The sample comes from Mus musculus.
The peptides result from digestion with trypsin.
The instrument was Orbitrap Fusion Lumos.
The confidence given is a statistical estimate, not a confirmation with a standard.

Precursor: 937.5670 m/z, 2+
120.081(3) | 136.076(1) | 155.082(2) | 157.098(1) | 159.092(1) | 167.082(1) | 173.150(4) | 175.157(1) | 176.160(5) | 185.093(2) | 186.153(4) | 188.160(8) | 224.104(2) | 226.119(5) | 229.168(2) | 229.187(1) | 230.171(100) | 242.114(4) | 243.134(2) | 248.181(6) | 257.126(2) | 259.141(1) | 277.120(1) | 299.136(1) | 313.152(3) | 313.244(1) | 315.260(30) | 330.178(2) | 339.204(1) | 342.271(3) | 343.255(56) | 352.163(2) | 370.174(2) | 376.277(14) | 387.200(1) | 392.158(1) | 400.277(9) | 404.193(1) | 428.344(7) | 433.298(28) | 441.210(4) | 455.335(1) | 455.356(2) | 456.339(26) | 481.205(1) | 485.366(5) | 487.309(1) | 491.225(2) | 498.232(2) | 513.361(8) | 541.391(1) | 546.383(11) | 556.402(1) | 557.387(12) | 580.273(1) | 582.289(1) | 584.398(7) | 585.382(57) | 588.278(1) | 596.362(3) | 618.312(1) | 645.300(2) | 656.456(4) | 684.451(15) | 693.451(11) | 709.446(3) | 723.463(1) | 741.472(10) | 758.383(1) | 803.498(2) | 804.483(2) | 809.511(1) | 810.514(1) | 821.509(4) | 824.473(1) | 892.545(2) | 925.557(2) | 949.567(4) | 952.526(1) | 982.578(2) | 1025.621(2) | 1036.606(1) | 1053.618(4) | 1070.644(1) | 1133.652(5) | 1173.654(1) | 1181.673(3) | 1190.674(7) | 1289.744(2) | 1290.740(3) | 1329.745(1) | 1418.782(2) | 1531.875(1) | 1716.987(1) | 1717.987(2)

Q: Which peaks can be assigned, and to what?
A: 376.277 y1 +K(+229.16), 433.298 y2 +G, 546.383 y3 +L, 693.451 y4 +F, 821.509 y5 +Q, 892.545 y6 +A, 949.567 y7 +G, 1036.606 y8 +S, 1133.652 y9 +P, 1190.674 y10 +G, 1289.744 y11 +V, 1418.782 y12 +E, 1531.875 y13 +I, 343.255 b1 +(+229.16)-L, 456.339 b2 +I, 585.382 b3 +E, 684.451 b4 +V, 741.472 b5 +G, 925.557 b7 +PS, 982.578 b8 +G, 1053.618 b9 +A, 1181.673 b10 +Q, 804.483 y5-NH3, 1173.654 y10-NH3, 723.463 b5-H2O, 315.260 a1, 428.344 a2, 557.387 a3, 656.456 a4, 1025.621 a9, 155.082 int(GP), 157.098 int(VG), 167.082 int(PS-H2O), 185.093 int(PS), 224.104 int(GPS-H2O), 242.114 int(GPS), 243.134 int(IE), 257.126 int(GAQ), 299.136 int(GPSG), 313.152 int(PSGA), 404.193 int(GAQF), 441.210 int(PSGAQ), 588.278 int(PSGAQF), 120.081 imm F, 230.171 cleaved tag, 1290.740 y11 isotope

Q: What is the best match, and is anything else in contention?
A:
1. (+229.16)-LIEVGPSGAQFLGK(+229.16) 99%

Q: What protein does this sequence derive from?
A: Isoform 2 of Ankyrin-2 (Ank2, Q8C8R3-2), residues 1025 to 1038.

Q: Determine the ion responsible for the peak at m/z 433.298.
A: At m/z 433.298: y2, corresponding to the last 2 residues (GK), charge 1+.

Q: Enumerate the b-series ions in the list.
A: b1, b2, b3, b4, b5, b7, b8, b9 and b10.